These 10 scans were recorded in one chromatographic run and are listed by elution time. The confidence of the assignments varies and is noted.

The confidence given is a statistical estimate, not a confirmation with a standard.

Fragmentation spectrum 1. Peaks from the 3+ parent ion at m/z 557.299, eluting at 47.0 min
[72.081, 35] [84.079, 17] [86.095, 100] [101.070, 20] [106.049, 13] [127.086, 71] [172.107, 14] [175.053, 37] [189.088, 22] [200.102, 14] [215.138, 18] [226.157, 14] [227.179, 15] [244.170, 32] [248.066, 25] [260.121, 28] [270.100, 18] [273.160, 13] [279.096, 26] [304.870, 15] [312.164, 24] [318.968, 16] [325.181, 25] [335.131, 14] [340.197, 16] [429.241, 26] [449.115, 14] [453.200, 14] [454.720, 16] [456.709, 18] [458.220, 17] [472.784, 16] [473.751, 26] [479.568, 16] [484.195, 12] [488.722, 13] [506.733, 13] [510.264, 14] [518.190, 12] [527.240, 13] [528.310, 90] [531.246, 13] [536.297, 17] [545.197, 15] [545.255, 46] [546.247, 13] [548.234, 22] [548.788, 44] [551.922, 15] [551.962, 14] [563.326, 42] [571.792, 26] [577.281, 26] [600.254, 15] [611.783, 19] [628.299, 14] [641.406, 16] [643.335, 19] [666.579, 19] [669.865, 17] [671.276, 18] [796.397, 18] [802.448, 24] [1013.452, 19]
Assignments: none made
First choice: unknown
Precursor neutral mass: 1668.875 Da

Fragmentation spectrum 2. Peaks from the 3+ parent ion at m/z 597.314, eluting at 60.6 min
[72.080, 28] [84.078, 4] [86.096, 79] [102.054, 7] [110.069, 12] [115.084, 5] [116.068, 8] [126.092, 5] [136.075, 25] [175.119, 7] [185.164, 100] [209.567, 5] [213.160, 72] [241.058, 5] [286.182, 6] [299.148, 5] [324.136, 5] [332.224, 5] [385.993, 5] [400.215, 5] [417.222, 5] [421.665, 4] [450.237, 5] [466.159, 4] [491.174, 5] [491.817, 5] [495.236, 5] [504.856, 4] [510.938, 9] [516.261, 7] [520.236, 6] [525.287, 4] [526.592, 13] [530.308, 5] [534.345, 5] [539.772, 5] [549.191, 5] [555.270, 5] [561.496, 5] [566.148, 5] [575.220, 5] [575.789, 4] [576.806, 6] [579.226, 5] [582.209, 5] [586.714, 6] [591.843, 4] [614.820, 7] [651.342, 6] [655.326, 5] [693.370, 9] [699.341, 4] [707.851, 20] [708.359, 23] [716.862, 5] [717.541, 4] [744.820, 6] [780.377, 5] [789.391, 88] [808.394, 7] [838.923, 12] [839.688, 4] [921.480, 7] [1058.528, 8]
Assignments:
y_1+	175.12
y_3+	417.22
y_4+	530.31
y_5+	693.37
y_6+	808.39
y_7+	921.48
y_8+	1058.53
y_11++	707.85
y_12++	789.39
y_13++	838.92
b_2+	213.16
y_11-NH3++	699.34
y_12-H2O++	780.38
a_2+	185.16
internal DYLQ	520.24
Imm-V	72.08
Imm-L/I	86.10
Imm-H	110.07
Imm-Y	136.08
y_11++ M+1	708.36
First choice: IVYNAK(+43.01)HLDYLQNR
Posterior probability: 80%
Precursor neutral mass: 1788.920 Da

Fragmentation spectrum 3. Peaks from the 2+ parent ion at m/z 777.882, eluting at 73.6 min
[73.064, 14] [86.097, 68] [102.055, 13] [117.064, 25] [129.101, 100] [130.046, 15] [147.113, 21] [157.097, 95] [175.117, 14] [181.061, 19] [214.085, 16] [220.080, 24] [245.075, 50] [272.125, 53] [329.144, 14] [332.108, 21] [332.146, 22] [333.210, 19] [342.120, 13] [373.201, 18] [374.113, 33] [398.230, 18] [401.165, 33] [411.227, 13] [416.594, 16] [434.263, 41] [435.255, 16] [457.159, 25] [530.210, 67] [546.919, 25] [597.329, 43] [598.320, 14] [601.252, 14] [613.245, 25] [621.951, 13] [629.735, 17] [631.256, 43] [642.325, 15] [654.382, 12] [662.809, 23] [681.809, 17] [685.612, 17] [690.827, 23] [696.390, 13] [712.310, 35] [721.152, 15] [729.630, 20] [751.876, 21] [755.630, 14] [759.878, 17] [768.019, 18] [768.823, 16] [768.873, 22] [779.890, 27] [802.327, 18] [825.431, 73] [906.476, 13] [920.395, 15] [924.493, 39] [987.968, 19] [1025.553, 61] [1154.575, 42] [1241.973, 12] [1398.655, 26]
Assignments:
y_1+	147.11
y_3+	333.21
y_4+	434.26
y_5+	597.33
y_6+	696.39
y_7+	825.43
y_8+	924.49
y_9+	1025.55
y_10+	1154.58
y_11++	642.33
y_12+	1398.66
b_1+	157.10
b_2+	272.13
b_3+	401.17
b_4+	530.21
b_5+	631.26
y_8-H2O+	906.48
y_12-H2O++	690.83
b_5-H2O+	613.25
b_6-H2O+	712.31
a_1+	129.10
parent-H2O++	768.87
internal DE	245.08
Imm-L/I	86.10
Imm-E	102.06
First choice: (+43.01)-IDEETVEVYTSVK
Posterior probability: 90%
Intensity explained: 60%
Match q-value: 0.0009
Precursor neutral mass: 1553.749 Da

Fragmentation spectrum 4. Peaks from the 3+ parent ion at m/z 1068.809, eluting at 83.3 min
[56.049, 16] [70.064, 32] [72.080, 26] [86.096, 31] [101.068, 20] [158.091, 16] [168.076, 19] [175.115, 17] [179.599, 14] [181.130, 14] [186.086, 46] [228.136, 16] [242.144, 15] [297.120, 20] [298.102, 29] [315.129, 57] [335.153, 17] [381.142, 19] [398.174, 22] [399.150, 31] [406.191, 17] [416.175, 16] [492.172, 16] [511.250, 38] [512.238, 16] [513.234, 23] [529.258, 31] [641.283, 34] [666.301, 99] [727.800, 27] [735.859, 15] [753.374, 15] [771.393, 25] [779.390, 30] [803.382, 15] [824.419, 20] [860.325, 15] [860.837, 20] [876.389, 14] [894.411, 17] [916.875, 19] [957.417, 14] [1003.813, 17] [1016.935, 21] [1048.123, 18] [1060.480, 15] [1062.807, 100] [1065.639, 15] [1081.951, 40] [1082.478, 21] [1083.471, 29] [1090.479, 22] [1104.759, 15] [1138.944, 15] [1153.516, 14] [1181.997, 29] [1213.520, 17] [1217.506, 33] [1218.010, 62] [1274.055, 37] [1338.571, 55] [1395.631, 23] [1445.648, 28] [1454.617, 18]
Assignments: none made
First choice: unassigned
Precursor neutral mass: 3203.405 Da

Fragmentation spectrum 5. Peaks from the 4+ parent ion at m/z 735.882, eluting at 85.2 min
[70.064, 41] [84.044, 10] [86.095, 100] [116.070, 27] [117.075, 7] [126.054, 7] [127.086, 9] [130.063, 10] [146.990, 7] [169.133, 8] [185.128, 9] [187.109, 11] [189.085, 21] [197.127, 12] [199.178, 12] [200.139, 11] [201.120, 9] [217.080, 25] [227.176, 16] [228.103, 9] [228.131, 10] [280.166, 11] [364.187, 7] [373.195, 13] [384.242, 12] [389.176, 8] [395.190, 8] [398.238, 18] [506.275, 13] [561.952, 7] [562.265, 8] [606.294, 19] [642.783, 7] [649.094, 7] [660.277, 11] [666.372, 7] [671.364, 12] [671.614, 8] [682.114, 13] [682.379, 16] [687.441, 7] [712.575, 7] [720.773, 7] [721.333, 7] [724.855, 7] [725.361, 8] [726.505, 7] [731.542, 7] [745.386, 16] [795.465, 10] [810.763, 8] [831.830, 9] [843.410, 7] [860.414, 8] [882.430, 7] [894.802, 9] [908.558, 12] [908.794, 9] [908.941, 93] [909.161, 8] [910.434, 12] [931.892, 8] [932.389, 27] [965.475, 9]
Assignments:
y_7+	745.39
y_7++	373.20
y_16++	860.41
y_17++	908.94
y_17+++	606.29
y_18++	965.48
y_25+++	908.79
b_2+	217.08
b_9++	506.28
y_7-H2O++	364.19
b_4-H2O+	395.19
a_2+	189.09
internal PV-CO	169.13
internal SV	187.11
internal PV	197.13
internal LI-CO	199.18
internal LI	227.18
Imm-P	70.06
Imm-E-H2O	84.04
Imm-L/I	86.10
First choice: DTPVTVK(+43.01)NLIPTGLHGHGWEPDASVTR
Posterior probability: 35%
Precursor neutral mass: 2939.499 Da

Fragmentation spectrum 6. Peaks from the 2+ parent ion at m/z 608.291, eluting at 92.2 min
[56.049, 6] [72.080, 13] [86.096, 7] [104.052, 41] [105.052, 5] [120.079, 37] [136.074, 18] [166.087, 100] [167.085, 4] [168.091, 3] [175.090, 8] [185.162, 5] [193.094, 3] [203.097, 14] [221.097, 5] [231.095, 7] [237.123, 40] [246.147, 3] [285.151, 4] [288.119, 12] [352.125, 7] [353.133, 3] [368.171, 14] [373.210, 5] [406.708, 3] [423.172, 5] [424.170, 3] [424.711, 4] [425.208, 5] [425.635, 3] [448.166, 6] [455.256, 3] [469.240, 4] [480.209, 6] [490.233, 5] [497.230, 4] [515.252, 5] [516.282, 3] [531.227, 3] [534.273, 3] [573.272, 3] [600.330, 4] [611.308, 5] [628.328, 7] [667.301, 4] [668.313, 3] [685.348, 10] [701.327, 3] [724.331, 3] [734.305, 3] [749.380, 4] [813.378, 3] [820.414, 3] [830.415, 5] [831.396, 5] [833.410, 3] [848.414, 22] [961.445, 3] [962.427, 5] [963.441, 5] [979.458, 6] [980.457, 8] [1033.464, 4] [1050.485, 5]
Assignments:
y_1+	166.09
y_2+	237.12
y_3+	368.17
y_4+	531.23
y_6+	701.33
b_2+	231.10
b_3+	288.12
b_5+	515.25
b_6+	628.33
b_7+	685.35
b_8+	848.41
b_9+	979.46
b_10+	1050.49
b_5-H2O+	497.23
b_6-NH3+	611.31
b_7-NH3+	668.31
b_8-H2O+	830.42
b_8-NH3+	831.40
b_9-H2O+	961.45
b_9-NH3+	962.43
b_10-NH3+	1033.46
a_8+	820.41
internal GYMA	423.17
Imm-L/I	86.10
Imm-M	104.05
Imm-F	120.08
Imm-Y	136.07
First choice: TEGINIGYMAF
Posterior probability: 99%
Intensity explained: 68%
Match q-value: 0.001
Precursor neutral mass: 1214.567 Da

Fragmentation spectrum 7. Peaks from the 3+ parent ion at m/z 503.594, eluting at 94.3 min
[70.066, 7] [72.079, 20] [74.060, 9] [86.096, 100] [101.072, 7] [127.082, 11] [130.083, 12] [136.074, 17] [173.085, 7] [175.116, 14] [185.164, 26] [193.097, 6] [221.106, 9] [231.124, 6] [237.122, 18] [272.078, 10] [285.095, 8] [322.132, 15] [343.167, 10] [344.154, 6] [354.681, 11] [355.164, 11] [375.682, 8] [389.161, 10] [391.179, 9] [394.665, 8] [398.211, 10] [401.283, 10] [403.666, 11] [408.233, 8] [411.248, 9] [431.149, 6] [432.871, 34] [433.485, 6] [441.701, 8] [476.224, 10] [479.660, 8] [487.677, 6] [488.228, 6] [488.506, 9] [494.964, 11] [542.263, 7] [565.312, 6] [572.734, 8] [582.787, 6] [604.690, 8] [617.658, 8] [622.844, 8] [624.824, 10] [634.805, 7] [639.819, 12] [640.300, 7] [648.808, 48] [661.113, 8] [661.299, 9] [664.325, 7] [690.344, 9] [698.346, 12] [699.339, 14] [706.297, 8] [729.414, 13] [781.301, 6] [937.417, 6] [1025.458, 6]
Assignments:
y_1+	175.12
y_3+	401.28
y_6+	729.41
y_7++	441.70
y_11++	648.81
y_11+++	432.87
y_12++	698.35
y_10-NH3++	582.79
y_11-NH3++	640.30
a_2+	185.16
Imm-V	72.08
Imm-L/I	86.10
First choice: LVDVISDVNDLIR with a calcium ion in place of two protons (+37.947 Da) (unlocalised)
Posterior probability: 90%
Precursor neutral mass: 1507.760 Da

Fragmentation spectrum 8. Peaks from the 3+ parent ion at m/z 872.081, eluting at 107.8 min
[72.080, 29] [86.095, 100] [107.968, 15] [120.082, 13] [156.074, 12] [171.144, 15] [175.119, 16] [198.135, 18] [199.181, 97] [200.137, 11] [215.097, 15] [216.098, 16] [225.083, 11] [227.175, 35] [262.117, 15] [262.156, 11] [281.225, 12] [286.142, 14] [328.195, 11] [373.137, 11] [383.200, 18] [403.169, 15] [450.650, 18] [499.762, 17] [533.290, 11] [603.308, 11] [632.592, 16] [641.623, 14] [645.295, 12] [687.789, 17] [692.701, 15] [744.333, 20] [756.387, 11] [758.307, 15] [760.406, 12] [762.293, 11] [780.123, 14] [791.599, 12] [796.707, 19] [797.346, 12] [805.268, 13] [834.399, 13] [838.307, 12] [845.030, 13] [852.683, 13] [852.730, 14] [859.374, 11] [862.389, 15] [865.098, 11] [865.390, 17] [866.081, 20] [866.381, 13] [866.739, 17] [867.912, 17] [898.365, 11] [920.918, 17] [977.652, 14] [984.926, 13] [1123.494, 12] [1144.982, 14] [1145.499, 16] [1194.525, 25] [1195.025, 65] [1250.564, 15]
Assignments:
y_1+	175.12
y_4+	533.29
y_6+	760.41
y_8++	499.76
y_15++	920.92
y_19++	1144.98
y_20++	1194.53
b_2+	227.18
b_17++	984.93
b_7-H2O+	756.39
a_2+	199.18
parent-H2O+++	866.08
internal VDA	286.14
Imm-V	72.08
Imm-L/I	86.10
Imm-F	120.08
y_20++ M+1	1195.03
First choice: IIVDAFDNLVDAYETHNLPNFR, carrying a calcium ion in place of two protons (+37.947 Da) at an undetermined site
Posterior probability: 40%
Precursor neutral mass: 2613.221 Da

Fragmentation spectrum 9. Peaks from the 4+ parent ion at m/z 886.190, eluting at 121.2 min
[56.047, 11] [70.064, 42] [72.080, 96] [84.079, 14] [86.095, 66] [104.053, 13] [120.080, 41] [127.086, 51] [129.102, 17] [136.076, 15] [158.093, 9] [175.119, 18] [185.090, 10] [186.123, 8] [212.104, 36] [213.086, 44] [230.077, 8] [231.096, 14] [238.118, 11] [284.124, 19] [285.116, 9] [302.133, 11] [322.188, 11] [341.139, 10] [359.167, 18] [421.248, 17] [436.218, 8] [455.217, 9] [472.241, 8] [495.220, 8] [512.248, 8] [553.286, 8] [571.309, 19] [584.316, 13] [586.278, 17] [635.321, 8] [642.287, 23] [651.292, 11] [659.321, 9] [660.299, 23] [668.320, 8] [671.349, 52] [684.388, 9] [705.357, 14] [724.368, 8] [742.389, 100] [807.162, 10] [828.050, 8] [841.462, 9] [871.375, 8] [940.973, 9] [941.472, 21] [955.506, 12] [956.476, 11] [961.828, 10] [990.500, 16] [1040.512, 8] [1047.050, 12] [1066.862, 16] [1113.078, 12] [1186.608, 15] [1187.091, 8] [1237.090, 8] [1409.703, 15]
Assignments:
y_1+	175.12
y_2+	322.19
y_3+	421.25
y_4+	584.32
y_5+	671.35
y_6+	742.39
y_7+	841.46
y_8+	955.51
y_12+	1409.70
y_12++	705.36
y_16++	940.97
y_17++	990.50
y_18++	1047.05
b_2+	231.10
b_3+	302.13
b_6+	660.30
b_10++	586.28
y_1-NH3+	158.09
y_6-H2O+	724.37
b_2-H2O+	213.09
b_3-H2O+	284.12
b_5-H2O+	495.22
b_6-H2O+	642.29
b_11-NH3++	651.29
internal PN	212.10
internal DN	230.08
internal PELD	455.22
internal DDKL	472.24
internal PDQK(+43.01)	512.25
Imm-P	70.06
Imm-V	72.08
Imm-K-NH3	84.08
Imm-L/I	86.10
Imm-M	104.05
Imm-F	120.08
Imm-Y	136.08
y_16++ M+1	941.47
First choice: ETAPNFPDQK(+43.01)FMLVDDKLPELDNVASYVFR
Posterior probability: 85%
Intensity explained: 73%
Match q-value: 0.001
Precursor neutral mass: 3540.731 Da

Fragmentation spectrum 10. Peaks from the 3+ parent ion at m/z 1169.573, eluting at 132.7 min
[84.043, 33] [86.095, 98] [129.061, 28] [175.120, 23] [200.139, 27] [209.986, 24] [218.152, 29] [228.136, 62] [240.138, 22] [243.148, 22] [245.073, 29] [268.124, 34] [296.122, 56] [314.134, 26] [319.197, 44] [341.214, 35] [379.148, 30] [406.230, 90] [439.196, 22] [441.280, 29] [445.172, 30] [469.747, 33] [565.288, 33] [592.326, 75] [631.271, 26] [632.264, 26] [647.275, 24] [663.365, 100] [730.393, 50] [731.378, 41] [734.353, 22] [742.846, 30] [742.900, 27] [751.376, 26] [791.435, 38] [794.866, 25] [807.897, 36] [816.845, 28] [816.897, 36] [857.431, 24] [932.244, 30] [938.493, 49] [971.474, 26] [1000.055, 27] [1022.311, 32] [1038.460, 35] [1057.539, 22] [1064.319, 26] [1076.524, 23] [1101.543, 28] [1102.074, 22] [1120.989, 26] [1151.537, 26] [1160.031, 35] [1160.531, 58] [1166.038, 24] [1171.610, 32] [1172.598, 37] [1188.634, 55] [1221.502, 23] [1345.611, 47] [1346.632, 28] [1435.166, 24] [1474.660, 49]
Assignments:
y_2+	218.15
y_3+	319.20
y_4+	406.23
y_6+	592.33
y_7+	663.37
y_8+	791.44
y_9+	938.49
y_9++	469.75
y_10+	1101.54
y_12+	1345.61
y_13+	1474.66
y_21++	1160.03
b_2+	228.14
b_3+	341.21
b_6+	730.39
b_10+	1188.63
b_13++	751.38
b_14++	816.90
y_21-NH3++	1151.54
b_9-H2O+	1057.54
b_10-NH3+	1171.61
b_14-H2O++	807.90
b_15-H2O++	857.43
a_2+	200.14
internal PSE-H2O	296.12
internal PSE	314.13
internal YFQ	439.20
internal PSEM	445.17
internal PSEMVS	631.27
Imm-E-H2O	84.04
Imm-L/I	86.10
y_21++ M+1	1160.53
First choice: NLLQNFSK(+43.01)SLPSEMVSTIEDEYFQASVSTAK
Posterior probability: 85%
Intensity explained: 61%
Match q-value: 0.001
Precursor neutral mass: 3505.697 Da

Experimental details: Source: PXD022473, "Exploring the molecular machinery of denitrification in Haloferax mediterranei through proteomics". Species: Haloferax mediterranei ATCC 33500. Sample conditions: strain: R-4 (ATCC 33500); material: membrane fraction (detergent micelles); genotype: wild type; treatment: anaerobic with 50 mM nitrate (denitrifying); time: 6 days anaerobic incubation; medium: 20% salt water with 0.5% yeast extract; extract: Triton X-100 solubilised membrane proteins; method: reversed-phase peptide LC, positive ESI QTOF, Auto MS/MS. Proteolytic enzyme: trypsin. Fragmentation = CID.